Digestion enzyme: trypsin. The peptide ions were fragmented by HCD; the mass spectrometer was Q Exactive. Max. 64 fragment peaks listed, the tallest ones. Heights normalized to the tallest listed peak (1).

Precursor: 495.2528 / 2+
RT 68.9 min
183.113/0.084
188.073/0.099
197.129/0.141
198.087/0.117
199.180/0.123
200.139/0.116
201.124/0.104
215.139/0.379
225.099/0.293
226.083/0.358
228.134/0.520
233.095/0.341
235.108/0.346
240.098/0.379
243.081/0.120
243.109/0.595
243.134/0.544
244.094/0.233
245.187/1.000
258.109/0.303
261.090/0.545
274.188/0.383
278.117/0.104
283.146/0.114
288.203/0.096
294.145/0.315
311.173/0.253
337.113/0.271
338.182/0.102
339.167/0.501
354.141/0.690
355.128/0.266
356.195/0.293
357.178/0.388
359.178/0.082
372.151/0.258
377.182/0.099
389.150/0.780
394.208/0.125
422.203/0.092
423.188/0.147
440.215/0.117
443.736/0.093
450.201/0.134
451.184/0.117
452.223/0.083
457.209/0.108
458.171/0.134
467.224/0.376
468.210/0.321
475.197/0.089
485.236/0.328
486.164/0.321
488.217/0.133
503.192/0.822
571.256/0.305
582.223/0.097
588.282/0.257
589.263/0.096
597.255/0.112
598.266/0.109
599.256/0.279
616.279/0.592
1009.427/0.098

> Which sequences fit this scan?
MEQNLELL
Certainty: strong, 95%
Lower-ranked matches: n/a

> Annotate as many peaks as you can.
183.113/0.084 [unknown]
188.073/0.099 [unknown]
197.129/0.141 [unknown]
198.087/0.117 [unknown]
199.180/0.123 [unknown]
200.139/0.116 [unknown]
201.124/0.104 [unknown]
215.139/0.379 [unknown]
225.099/0.293 [unknown]
226.083/0.358 [unknown]
228.134/0.520 [unknown]
233.095/0.341 [a2]
235.108/0.346 [unknown]
240.098/0.379 [unknown]
243.081/0.120 [b2-H2O]
243.109/0.595 [unknown]
243.134/0.544 [unknown]
244.094/0.233 [unknown]
245.187/1.000 [y2]
258.109/0.303 [unknown]
261.090/0.545 [b2]
274.188/0.383 [unknown]
278.117/0.104 [unknown]
283.146/0.114 [unknown]
288.203/0.096 [unknown]
294.145/0.315 [unknown]
311.173/0.253 [unknown]
337.113/0.271 [unknown]
338.182/0.102 [unknown]
339.167/0.501 [int. NLE-H2O]
354.141/0.690 [int. EQN-H2O]
355.128/0.266 [unknown]
356.195/0.293 [int. QNL]
357.178/0.388 [int. NLE]
359.178/0.082 [unknown]
372.151/0.258 [int. EQN]
377.182/0.099 [unknown]
389.150/0.780 [b3]
394.208/0.125 [unknown]
422.203/0.092 [unknown]
423.188/0.147 [unknown]
440.215/0.117 [unknown]
443.736/0.093 [unknown]
450.201/0.134 [unknown]
451.184/0.117 [unknown]
452.223/0.083 [unknown]
457.209/0.108 [unknown]
458.171/0.134 [unknown]
467.224/0.376 [unknown]
468.210/0.321 [unknown]
475.197/0.089 [a4]
485.236/0.328 [int. EQNL]
486.164/0.321 [b4-NH3]
488.217/0.133 [unknown]
503.192/0.822 [b4]
571.256/0.305 [unknown]
582.223/0.097 [unknown]
588.282/0.257 [a5]
589.263/0.096 [unknown]
597.255/0.112 [unknown]
598.266/0.109 [b5-H2O]
599.256/0.279 [b5-NH3]
616.279/0.592 [b5]
1009.427/0.098 [unknown]

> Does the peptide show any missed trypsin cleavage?
No site was missed.

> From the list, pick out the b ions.
b2, b3, b4 and b5.

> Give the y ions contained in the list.
y2.